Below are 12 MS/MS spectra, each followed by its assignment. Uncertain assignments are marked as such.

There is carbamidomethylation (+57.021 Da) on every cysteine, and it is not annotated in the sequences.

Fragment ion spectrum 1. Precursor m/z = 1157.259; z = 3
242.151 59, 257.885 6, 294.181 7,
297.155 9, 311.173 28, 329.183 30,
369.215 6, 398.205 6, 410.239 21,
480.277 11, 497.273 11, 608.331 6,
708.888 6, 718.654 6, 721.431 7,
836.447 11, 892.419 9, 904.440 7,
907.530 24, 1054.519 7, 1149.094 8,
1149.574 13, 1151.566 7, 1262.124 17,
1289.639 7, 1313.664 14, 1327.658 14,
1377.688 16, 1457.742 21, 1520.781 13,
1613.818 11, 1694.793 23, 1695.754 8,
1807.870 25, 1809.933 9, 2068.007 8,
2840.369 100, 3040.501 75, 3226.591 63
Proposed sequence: no peptide assigned

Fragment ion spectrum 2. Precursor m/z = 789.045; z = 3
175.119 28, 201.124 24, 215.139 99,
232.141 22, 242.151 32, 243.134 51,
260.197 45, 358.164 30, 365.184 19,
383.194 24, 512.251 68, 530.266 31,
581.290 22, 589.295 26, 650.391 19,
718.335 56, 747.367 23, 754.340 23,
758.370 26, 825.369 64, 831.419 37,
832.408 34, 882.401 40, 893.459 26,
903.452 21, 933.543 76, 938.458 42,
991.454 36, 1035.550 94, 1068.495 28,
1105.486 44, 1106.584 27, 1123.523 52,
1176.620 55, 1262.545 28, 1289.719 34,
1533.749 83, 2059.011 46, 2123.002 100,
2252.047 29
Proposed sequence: IEDMAM(+15.99)MTHLNEPSVLYNLK
Match probability: 45%
Competing matches: IEDMAMM(+15.99)THLNEPSVLYNLK [40%]
Peak labels (first sequence): 260.197 y2, 650.391 y5, 933.543 y8, 1176.620 y10, 1289.719 y11, 903.452 y15(2+), 2123.002 y18, 2252.047 y19, 243.134 b2, 358.164 b3, 2059.011 y18-CH4SO, 215.139 a2

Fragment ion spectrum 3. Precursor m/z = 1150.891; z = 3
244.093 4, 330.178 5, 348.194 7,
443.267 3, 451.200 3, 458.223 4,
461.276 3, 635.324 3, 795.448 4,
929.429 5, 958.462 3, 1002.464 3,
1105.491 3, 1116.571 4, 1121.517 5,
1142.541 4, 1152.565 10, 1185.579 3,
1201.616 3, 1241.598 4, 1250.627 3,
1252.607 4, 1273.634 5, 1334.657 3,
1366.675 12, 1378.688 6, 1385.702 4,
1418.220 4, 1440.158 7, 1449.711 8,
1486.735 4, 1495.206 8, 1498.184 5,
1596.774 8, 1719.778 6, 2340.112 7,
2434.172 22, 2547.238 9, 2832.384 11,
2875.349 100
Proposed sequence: LTDQCTGLQGFLIFHSFGGGTGSGFTSLLM(+15.99)ER
Match probability: 60%
Competing matches: none
Peak labels: 451.200 y3, 1719.778 y17, 1002.464 y19(2+), 2434.172 y23, 1366.675 y26(2+), 458.223 b4, 330.178 y5-H2O(2+), 1250.627 y12-CH4SO

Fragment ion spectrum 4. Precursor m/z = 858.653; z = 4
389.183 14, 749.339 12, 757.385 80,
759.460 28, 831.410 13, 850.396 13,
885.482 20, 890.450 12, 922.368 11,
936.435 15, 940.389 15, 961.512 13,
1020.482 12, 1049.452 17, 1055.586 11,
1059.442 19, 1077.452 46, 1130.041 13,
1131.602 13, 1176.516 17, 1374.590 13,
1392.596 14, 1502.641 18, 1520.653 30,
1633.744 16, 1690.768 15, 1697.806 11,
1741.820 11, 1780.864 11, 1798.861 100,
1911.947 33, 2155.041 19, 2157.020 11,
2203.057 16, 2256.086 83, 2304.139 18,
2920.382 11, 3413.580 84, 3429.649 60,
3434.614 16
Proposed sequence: EGSTHNWQHVTDQIGMFCFTGLKPEQVER
Match probability: 90%
Competing matches: none
Peak labels: 757.385 y6, 885.482 y7, 1055.586 y9, 1798.861 y15, 1911.947 y16, 2155.041 y18, 2256.086 y19, 831.410 y21(3+), 2920.382 y24, 940.389 b8, 1077.452 b9, 1176.516 b10, 1392.596 b12, 1520.653 b13, 1633.744 b14, 1690.768 b15, 1780.864 y15-H2O, 1059.442 b9-H2O, 1374.590 b12-H2O, 1502.641 b13-H2O, 1049.452 a9

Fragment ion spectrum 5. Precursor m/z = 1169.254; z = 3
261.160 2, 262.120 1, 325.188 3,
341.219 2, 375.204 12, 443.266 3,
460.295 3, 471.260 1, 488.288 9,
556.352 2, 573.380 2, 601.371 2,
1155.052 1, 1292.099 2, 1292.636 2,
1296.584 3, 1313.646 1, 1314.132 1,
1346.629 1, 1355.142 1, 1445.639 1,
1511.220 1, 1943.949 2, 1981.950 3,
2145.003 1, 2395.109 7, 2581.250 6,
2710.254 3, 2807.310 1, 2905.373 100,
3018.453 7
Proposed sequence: IFNLLPVQSVSYYPYSVEDEQACLYVRPR
Match probability: 90%
Competing matches: none
Peak labels: 1981.950 y16, 2145.003 y17, 2395.109 y19, 1355.142 y22(2+), 2905.373 y24, 3018.453 y25, 261.160 b2, 375.204 b3, 488.288 b4, 601.371 b5, 1346.629 y22-NH3(2+), 471.260 b4-NH3, 460.295 a4, 573.380 a5, 262.120 int FN, 325.188 int PVQ, 341.219 int NLL

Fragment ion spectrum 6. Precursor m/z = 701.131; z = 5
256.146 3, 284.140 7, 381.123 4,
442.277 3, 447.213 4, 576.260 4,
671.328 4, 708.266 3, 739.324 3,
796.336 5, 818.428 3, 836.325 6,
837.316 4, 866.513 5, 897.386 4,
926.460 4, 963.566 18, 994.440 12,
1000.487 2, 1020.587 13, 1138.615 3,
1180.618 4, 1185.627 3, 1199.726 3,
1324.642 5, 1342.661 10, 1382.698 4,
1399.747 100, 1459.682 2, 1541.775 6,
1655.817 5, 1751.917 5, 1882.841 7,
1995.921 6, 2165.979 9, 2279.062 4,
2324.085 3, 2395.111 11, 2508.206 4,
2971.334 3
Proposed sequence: TKPWPWGDGNHSLFHNPHTNALPTGYEGPHH
Match probability: 90%
Competing matches: none
Peak labels: 447.213 y4, 576.260 y5, 739.324 y6, 796.336 y7, 897.386 y8, 994.440 y9, 2324.085 b20, 2395.111 b21, 2508.206 b22, 2971.334 y27-H2O, 1459.682 b13-NH3

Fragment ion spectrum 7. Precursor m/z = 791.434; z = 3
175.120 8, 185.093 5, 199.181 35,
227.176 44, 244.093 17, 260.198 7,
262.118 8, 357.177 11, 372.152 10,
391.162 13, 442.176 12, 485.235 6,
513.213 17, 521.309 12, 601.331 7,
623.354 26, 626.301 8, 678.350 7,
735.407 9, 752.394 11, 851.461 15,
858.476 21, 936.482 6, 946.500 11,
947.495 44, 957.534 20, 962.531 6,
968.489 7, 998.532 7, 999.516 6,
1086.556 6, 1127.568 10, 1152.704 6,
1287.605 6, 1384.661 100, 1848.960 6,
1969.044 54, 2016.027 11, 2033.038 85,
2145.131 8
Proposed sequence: LIIPSLSRPTISM(+15.99)PDVDFNLK
Match probability: 90%
Competing matches: none
Peak labels: 260.198 y2, 521.309 y4, 735.407 y6, 947.495 y8, 1848.960 y16, 968.489 y17(2+), 2033.038 y18, 678.350 y18(3+), 227.176 b2, 1969.044 y18-CH4SO, 2016.027 y18-NH3, 199.181 a2

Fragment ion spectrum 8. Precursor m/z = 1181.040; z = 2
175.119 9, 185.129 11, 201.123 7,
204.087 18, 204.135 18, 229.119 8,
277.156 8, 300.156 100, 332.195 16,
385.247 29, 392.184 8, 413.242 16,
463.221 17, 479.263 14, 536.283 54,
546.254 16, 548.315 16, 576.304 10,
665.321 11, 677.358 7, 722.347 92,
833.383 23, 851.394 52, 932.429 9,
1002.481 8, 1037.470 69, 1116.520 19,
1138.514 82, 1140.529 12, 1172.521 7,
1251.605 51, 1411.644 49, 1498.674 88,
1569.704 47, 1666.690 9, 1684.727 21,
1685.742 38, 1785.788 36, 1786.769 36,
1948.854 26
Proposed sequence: LADLYTDASCLTWEGEGFQGK
Match probability: 99%
Competing matches: none
Peak labels: 204.135 y2, 332.195 y3, 479.263 y4, 536.283 y5, 665.321 y6, 722.347 y7, 851.394 y8, 1037.470 y9, 1138.514 y10, 1251.605 y11, 1411.644 y12, 1498.674 y13, 1569.704 y14, 1684.727 y15, 1785.788 y16, 1948.854 y17, 185.129 b2, 300.156 b3, 413.242 b4, 576.304 b5, 677.358 b6, 833.383 y8-H2O, 1666.690 y15-H2O, 932.429 b9-H2O, 385.247 a4, 1172.521 precursor-NH3(2+), 201.123 int DL-CO, 229.119 int DL, 277.156 int LY, 392.184 int DLY, 463.221 int ADLY, 1685.742 y15 M+1

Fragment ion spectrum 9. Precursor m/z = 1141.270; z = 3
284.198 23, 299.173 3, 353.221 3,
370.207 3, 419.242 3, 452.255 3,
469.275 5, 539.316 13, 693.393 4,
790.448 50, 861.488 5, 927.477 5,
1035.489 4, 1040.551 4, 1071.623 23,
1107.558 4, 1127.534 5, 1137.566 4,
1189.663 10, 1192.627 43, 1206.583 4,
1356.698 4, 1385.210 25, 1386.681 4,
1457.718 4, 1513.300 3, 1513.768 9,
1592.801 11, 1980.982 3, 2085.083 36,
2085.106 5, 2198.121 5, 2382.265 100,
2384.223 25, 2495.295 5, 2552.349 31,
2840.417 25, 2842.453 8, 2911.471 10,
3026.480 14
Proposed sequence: VIAINAAGCGLPSLPSDIVACRDPIAPPGPPTPK
Match probability: 90%
Competing matches: none
Peak labels: 539.316 y5, 693.393 y7, 790.448 y8, 861.488 y9, 1071.623 y11, 2085.083 y20, 2198.121 y21, 2382.265 y23, 2495.295 y24, 2552.349 y25, 1356.698 y26(2+), 1385.210 y27(2+), 2840.417 y28, 2911.471 y29, 284.198 b3, 927.477 b10, 1040.551 b11, 299.173 int AIN, 370.207 int AINA

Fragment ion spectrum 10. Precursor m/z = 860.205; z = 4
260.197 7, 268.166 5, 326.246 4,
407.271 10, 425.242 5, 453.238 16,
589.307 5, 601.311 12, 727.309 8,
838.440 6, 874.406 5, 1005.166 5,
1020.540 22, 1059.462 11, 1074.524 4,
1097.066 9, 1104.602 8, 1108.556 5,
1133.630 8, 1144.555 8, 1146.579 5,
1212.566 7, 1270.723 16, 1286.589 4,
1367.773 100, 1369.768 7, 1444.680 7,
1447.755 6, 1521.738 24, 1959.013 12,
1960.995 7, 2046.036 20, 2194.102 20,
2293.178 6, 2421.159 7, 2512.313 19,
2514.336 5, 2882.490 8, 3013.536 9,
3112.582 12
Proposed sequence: VIITEAGNQPNSHPIQWNAPPSAHITQYILK
Match probability: 60%
Competing matches: none
Peak labels: 260.197 y2, 1270.723 y11, 1367.773 y12, 2512.313 y22, 2882.490 y26, 3112.582 y28, 326.246 b3

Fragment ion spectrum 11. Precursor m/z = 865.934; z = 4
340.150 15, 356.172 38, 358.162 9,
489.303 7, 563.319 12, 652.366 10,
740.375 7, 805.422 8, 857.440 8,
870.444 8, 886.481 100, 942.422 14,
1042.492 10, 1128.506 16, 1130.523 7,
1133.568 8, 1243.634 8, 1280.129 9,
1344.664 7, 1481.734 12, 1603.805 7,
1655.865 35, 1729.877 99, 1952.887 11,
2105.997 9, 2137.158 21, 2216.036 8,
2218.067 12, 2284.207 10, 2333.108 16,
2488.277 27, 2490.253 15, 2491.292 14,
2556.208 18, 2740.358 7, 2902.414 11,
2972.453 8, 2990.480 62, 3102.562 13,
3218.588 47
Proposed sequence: ELDLSYNHPGQSGVQLLQHTLEDPHYTLQK
Match probability: 90%
Competing matches: none
Peak labels: 489.303 y4, 652.366 y5, 886.481 y7, 1243.634 y10, 1344.664 y11, 1481.734 y12, 2740.358 y24, 2990.480 y26, 3218.588 y28, 358.162 b3, 2218.067 b20, 2972.453 b26, 340.150 b3-H2O, 740.375 int PHYTLQ

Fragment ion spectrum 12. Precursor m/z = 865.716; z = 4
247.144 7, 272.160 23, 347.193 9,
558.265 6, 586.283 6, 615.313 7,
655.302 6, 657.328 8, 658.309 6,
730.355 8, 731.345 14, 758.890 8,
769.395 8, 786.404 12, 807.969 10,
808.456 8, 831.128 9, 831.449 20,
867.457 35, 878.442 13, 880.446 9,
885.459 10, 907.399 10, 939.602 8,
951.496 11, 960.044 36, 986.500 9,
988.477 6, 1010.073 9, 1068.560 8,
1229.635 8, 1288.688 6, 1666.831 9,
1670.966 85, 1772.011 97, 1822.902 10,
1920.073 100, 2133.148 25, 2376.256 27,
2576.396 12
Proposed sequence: SIAAGGTDIVTVDGANVFTGGLNNYLLRPIIAEK
Match probability: 90%
Competing matches: none
Peak labels: 347.193 y3, 939.602 y8, 1670.966 y15, 1772.011 y16, 960.044 y17(2+), 272.160 b3, 786.404 b9, 655.302 b8-H2O, 867.457 b10-H2O, 247.144 int VF

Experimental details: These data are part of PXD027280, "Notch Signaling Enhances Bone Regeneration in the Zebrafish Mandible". The material is from Danio rerio. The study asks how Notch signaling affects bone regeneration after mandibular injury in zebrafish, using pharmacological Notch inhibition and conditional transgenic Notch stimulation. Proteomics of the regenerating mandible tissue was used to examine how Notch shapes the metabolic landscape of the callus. Protease: trypsin. The instrument in this experiment was Q Exactive HF. Fragment peaks have been charge-reduced to 1+ wherever their charge could be determined.